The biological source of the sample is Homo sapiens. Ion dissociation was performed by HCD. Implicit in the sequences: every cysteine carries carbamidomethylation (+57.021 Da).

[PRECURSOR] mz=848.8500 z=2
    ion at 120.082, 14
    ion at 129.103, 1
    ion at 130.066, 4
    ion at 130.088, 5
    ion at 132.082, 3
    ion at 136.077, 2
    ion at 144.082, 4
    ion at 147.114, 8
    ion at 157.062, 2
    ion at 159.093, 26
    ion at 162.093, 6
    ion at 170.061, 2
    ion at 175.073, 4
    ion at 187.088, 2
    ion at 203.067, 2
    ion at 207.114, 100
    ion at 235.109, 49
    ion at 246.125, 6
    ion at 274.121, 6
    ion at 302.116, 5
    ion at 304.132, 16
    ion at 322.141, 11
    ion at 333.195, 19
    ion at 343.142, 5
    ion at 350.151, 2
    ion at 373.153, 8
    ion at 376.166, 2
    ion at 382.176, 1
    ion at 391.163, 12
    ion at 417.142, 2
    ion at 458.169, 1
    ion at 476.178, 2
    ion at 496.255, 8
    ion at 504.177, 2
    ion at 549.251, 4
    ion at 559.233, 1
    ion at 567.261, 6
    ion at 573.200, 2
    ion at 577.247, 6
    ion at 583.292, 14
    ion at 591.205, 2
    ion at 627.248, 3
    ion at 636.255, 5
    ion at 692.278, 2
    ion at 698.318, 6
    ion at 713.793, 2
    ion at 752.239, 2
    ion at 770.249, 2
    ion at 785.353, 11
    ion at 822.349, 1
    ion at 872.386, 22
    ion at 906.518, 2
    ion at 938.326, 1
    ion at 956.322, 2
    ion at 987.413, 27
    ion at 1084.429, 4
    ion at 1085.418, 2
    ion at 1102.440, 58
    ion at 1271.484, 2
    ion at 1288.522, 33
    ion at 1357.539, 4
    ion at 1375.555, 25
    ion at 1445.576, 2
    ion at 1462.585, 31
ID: SFSSWDDSSDSYWK
Estimated confidence: 99%
Mods: none | Calculated mass: 1695.6689 Da | Precursor error: +9.7 ppm | Explained intensity: 89% | Source protein: ADP-ribosylation factor GTPase-activating protein 3 (ARFGAP3, Q9NP61) | Residues: 367-380 | Organism: Homo sapiens | Precursor neutral mass: 1695.685 Da
Annotation:
ion	m/z
imm. F	120.08
y1-H2O	129.10
y1-NH3	130.09
imm. Y	136.08
y1	147.11
internal SS-H2O	157.06
imm. W	159.09
internal SS	175.07
internal DS	203.07
a2	207.11
b2	235.11
internal SW-CO	246.13
internal SW	274.12
internal WD	302.12
b3-H2O	304.13
b3	322.14
y2	333.20
internal YW	350.15
b4-H2O	391.16
internal WDD	417.14
internal SSWD	476.18
y3	496.26
internal SWDD	504.18
b5-H2O	577.25
y4	583.29
y10-NH3++	636.26
b6-H2O	692.28
y5	698.32
y6	785.35
y7	872.39
y8	987.41
y9-H2O	1084.43
y9-NH3	1085.42
y9	1102.44
y10-NH3	1271.48
y10	1288.52
y11-H2O	1357.54
y11	1375.56
y12	1462.59